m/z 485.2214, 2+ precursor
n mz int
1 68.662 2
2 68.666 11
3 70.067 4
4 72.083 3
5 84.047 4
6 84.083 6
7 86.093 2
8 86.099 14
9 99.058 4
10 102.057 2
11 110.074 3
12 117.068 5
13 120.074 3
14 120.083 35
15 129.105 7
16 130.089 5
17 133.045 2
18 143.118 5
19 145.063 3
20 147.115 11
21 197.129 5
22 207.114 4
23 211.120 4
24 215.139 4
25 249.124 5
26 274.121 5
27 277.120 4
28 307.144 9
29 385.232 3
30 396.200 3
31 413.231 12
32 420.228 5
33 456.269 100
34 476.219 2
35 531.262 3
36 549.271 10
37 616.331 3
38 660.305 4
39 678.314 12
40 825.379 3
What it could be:
- GSFEELC[Carbamidomethyl]K [very strong, 99%]
Modified residues: carbamidomethylation on C7; Mass error: +0.9 ppm; Intensity explained: 36%; From protein: Long-chain-fatty-acid--CoA ligase 5 (Acsl5, Q8JZR0); Protein's organism: Mus musculus; Order not fixed by the main ion series: G1-S2
Fragment annotation: {"y1": 147.115, "y2": 307.144, "y3": 420.228, "y4": 549.271, "y5": 678.314, "y6": 825.379, "b2": 145.063, "y1-NH3": 130.089, "y4-H2O": 531.262, "y5-H2O": 660.305, "b3-H2O": 274.121, "prec-H2O^2": 476.219, "immonium L/I": 86.099, "immonium F": 120.083}

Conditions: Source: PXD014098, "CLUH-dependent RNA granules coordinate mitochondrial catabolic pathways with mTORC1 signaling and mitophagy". The biological source of the sample is Mus musculus. Conditions of this sample: material: primary hepatocytes; genotype: liver-specific Cluh knockout. The proteins underwent trypsin digestion. Instrument: Q Exactive; fragmentation: HCD.